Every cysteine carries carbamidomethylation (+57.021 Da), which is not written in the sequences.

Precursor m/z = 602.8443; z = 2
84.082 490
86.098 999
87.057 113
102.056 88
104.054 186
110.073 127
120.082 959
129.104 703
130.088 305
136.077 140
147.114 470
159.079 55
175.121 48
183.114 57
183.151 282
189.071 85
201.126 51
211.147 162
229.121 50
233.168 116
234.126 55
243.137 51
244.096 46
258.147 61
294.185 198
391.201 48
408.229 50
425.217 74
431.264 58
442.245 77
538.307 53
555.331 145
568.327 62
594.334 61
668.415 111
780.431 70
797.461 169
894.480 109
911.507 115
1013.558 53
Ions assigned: nothing assigned
Top hit: no confident match

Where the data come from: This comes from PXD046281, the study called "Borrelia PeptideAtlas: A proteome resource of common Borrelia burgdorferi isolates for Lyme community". The biological source of the sample is Borreliella burgdorferi. Sample details: strain: B31; time: stationary phase; method: Q Exactive.